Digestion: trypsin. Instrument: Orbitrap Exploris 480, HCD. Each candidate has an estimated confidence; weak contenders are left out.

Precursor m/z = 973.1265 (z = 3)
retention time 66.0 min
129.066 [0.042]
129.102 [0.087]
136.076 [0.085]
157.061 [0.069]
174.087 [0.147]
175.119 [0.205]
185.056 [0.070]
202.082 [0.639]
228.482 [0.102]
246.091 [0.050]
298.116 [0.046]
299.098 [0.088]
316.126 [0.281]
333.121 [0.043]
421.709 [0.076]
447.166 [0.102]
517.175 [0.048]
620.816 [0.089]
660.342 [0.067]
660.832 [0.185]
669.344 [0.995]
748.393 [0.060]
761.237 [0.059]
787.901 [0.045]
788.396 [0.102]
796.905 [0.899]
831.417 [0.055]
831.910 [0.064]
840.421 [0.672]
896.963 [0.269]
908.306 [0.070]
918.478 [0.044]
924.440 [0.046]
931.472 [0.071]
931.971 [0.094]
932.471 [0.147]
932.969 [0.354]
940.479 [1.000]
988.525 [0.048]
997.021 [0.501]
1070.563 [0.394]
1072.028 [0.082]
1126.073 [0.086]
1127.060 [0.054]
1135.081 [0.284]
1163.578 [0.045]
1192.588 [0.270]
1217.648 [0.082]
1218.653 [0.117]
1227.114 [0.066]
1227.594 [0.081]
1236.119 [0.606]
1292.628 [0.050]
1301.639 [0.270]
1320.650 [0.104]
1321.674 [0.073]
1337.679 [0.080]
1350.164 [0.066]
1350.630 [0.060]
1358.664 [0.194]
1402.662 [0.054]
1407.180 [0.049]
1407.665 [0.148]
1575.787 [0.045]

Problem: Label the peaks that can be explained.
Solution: 175.119 is y1 +R, 421.709 is y7^2, 620.816 is y11^2, 1337.679 is y12 +P, 669.344 is y12^2, 796.905 is y15^2 +PGT, 840.421 is y16^2 +S, 896.963 is y17^2 +L, 940.479 is y18^2 +S, 997.021 is y19^2 +I, 1070.563 is y20^2 +F, 1135.081 is y21^2 +E, 1192.588 is y22^2 +D, 202.082 is b2 +NS, 316.126 is b3 +N, 447.166 is b4 +M, 1320.650 is y12-17, 660.342 is y12-18^2, 660.832 is y12-17^2, 1575.787 is y15-17, 787.901 is y15-18^2, 788.396 is y15-17^2, 831.417 is y16-18^2, 831.910 is y16-17^2, 931.472 is y18-18^2, 931.971 is y18-17^2, 1126.073 is y21-18^2, 1227.594 is y23-17^2, 1292.628 is y24-18^2, 185.056 is b2-17, 298.116 is b3-18, 299.098 is b3-17, 517.175 is b5-17, 761.237 is b7-17, 908.306 is b8-17, 174.087 is a2, 246.091 is internal NM, 333.121 is internal SNM, 136.076 is imm. Y, 932.471 is y18-17^2 M+1

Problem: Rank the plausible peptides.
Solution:
#1 NSNMSDEFISLSPGTPPSTLSSSSYRR - firm, 99%